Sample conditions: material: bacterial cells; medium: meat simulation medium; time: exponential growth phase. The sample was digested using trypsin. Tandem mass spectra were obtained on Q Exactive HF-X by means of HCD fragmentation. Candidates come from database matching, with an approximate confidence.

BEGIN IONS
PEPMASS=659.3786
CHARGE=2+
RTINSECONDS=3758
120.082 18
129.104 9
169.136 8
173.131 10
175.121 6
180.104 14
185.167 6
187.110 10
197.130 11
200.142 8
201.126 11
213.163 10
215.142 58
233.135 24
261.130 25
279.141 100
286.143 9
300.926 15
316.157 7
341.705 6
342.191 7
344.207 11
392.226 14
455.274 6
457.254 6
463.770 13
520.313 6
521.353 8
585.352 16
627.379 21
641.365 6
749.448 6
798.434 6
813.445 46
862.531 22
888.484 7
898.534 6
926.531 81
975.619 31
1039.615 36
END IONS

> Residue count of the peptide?
It contains 11 residues.

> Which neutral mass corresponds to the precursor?
A neutral mass of 1316.743 Da follows from (m/z − 1.00728) × 2.

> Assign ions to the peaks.
y2 at 279.141 | y3 at 392.226 | b5 at 585.352 | b6²⁺ at 341.705 | b7 at 813.445 | b8 at 926.531 | b8²⁺ at 463.770 | b9 at 1039.615 | b9²⁺ at 520.313 | y2-CH4SO at 215.142 | y2-H2O at 261.130 | b5-CH4SO at 521.353 | b7-CH4SO at 749.448 | b8-CH4SO at 862.531 | b9-CH4SO at 975.619 | a8 at 898.534 | precursor-CH4SO²⁺ at 627.379 | int VL-CO at 185.167 | int VL at 213.163 | int LPM at 342.191 | int LPML at 455.274 | int PM(ox)VL at 457.254

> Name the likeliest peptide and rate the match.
{"KPM(ox)VLPMLIM(ox)I": 0.99}

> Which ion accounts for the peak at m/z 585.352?
It is b5 at m/z 585.352: the first 5 residues (KPMVL), charge 1+.